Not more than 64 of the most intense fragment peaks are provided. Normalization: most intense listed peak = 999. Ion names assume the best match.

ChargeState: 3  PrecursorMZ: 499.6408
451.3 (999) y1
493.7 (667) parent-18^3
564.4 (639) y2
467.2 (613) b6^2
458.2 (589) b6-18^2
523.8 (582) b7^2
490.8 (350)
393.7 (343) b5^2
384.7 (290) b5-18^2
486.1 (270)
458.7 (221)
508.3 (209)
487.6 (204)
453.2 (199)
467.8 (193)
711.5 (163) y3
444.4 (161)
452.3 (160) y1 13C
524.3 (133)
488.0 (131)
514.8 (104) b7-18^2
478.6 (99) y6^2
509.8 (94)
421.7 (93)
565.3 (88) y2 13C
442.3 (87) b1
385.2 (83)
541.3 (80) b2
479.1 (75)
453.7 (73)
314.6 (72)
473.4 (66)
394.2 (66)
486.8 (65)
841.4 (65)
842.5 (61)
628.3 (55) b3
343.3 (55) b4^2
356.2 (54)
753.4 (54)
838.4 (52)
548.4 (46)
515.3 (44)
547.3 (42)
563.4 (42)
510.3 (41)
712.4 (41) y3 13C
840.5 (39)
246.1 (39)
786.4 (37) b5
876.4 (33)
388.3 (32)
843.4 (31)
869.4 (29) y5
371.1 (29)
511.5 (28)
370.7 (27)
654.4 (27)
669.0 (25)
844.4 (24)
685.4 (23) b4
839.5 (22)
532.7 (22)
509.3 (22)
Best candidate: (tmtpro)-HVSGTFLK(tmtpro)
Reliability: secure, 99%
Chemical formula: C57[13C]14H115N13[15N]4O17 | Precursor error: -0.1 ppm | Intensity explained: 61% | Cleavages seen: 7 of 7 | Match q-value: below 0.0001 | Species: Streptomyces formicae | Neutral mass: 1495.901 Da

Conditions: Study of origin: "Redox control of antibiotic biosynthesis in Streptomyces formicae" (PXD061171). Species of origin: Streptomyces formicae. Recorded for this sample: material: whole-cell biomass; medium: SFM agar; time: 5 days growth. The protease here was trypsin. These are CID spectra acquired on Orbitrap Eclipse. The fragment scans are low resolution (about ±0.5 m/z).